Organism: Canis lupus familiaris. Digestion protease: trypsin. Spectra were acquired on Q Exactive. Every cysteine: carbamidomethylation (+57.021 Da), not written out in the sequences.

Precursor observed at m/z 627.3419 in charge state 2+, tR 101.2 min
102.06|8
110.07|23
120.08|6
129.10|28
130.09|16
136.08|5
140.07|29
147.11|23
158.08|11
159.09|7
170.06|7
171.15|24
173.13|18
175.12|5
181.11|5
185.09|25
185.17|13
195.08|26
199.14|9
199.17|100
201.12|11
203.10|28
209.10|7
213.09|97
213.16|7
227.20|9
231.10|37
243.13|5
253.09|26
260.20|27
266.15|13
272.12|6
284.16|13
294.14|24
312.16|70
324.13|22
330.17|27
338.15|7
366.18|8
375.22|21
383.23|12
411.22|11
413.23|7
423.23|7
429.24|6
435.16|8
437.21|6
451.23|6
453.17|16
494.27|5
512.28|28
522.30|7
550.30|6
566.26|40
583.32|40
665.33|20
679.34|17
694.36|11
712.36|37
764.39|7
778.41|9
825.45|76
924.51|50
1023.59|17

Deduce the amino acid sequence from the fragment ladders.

The precursor ion (m/z 627.3419, charge 2+) has a neutral mass of 1252.669 Da.

Beginning at water plus a proton (19.018), read the y ions from the C-terminus:
y1 147.11: +128.09 = K
y2 260.20: +113.09 = L/I
y3 375.22: +115.02 = D
y4 512.28: +137.06 = H
y5 583.32: +71.04 = A
y6 712.36: +129.04 = E
y7 825.45: +113.09 = L/I
y8 924.51: +99.06 = V
y9 1023.59: +99.08 = V
What remains between the final y ion and the whole peptide (MH+)? 230.09 = a gap (could be E + T, in either order)

b ions: N-terminus first, starting mass one proton (1.007):
b2 231.10: +230.09 = a gap (could be E + T, or M + V, in either order)
b3 330.17: +99.07 = V
b4 429.24: +99.07 = V

Partial sequence: [gap 230.09]VVLEAHDLK. L = Leu or Ile.

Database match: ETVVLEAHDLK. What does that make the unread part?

ET weighs 230.090, for the gap of 230.09.
Calculated mass 1252.666 Da; observed 1252.669 Da.

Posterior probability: 0.99
Annotated peaks: a1 = 102.06 | imm H = 110.07 | y1-H2O = 129.10 | y1-NH3 = 130.09 | y1 = 147.11 | internal VV-CO = 171.15 | internal TV-CO = 173.13 | internal AH-CO = 181.11 | internal VL-CO = 185.17 | internal VV = 199.14 | internal TV = 201.12 | a2 = 203.10 | internal AH = 209.10 | b2-H2O = 213.09 | internal VL = 213.16 | b2 = 231.10 | internal LE = 243.13 | internal HD = 253.09 | y2 = 260.20 | b3-H2O = 312.16 | internal AHD = 324.13 | b3 = 330.17 | internal EAH = 338.15 | internal HDL = 366.18 | y3 = 375.22 | b4-H2O = 411.22 | y7^2 = 413.23 | b4 = 429.24 | internal AHDL = 437.21 | internal LEAH = 451.23 | internal EAHD = 453.17 | y4-H2O = 494.27 | y4 = 512.28 | y5 = 583.32 | y6-H2O = 694.36 | y6 = 712.36 | y7 = 825.45 | y8 = 924.51 | y9 = 1023.59